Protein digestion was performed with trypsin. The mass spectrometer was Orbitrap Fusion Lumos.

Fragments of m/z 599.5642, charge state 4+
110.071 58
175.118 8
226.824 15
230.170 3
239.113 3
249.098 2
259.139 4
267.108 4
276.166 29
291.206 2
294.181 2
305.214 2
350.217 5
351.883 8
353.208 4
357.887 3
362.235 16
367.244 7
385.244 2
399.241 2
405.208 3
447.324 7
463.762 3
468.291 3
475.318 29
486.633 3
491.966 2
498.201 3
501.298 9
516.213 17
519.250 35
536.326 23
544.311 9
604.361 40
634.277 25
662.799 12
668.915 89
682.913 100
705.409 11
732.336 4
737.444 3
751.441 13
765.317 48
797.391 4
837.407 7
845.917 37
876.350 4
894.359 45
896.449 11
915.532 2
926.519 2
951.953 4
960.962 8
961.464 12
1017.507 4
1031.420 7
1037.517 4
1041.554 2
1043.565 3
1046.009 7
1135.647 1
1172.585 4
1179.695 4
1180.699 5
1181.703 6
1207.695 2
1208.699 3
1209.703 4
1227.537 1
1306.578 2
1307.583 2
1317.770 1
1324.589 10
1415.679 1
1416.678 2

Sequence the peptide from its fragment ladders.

The neutral mass calculated from the precursor m/z 599.5642 and charge 4+ is 2394.228 Da.

y-ion series, C-terminus onward, starting at 19.018 (water plus a proton):
y1 175.118: +156.100 = R
y2 276.166: +101.048 = T
y3 405.208: +129.042 = E
y4 519.250: +114.042 = N
y5 634.277: +115.027 = D
y6 765.317: +131.040 = M
y7 894.359: +129.042 = E
y8 1031.420: +137.061 = H
y10 1227.537: +196.117 = a gap that may be P + V (this step gives no order)
y11 1324.589: +97.052 = P
Whole peptide (MH+) minus the last y ion: 1070.65 = a stretch that the mass alone does not identify

b ladder (N-terminus first), start = proton (1.007):
b1 362.235: +361.228 = G with the terminal +304.21
b2 475.318: +113.083 = L/I
b3 604.361: +129.043 = E
b4 705.409: +101.048 = T

Across the two ladders, b 705.409 to the complement of y 1324.589: 366.24 = a stretch that the mass alone does not identify

The steps fix (+304.21)-GLET[gap 366.24]P[gap 196.117]HEMDNETR, where a mass stands for residues that they leave open. Any L could be I.

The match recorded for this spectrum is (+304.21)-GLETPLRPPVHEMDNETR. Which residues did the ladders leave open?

PLR accounts for the 366.24 gap (calc. 366.238).
PV accounts for the 196.117 gap (calc. 196.121).
Calculated mass 2394.229 Da; observed 2394.228 Da.

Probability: 99%
Identified fragments:
- 682.913: b10++
- 110.071: imm. H
- 765.317: y6+
- 894.359: y7+
- 604.361: b3+
- 845.917: y14++
- 519.250: y4+
- 475.318: b2+
- 276.166: y2+
- 634.277: y5+
- 536.326: b7++
- 516.213: y8++
- 362.235: b1+
- 751.441: b11++
- 961.464: y16++ iso1
- 662.799: y11++
- 705.409: b4+
- 896.449: y15++
- 1324.589: y11+
- 501.298: b11+++
- 544.311: b12+++
- 175.118: y1+
- 960.962: y16++
- 1031.420: y8+
- 837.407: y14-NH3++
- 367.244: int PLR
- 447.324: a2+
- 732.336: y12-NH3++
- 951.953: y16-H2O++
- 876.350: y7-H2O+
- 267.108: int HE
- 797.391: y13++
- 259.139: y2-NH3+
- 1017.507: y17++
- 239.113: int HE-CO
- 405.208: y3+
- 468.291: int TPLR
- 305.214: whole tag
- 249.098: int HE-H2O
- 294.181: int PPV
- 1307.583: y11-H2O+ iso1
- 1306.578: y11-H2O+
- 1227.537: y10+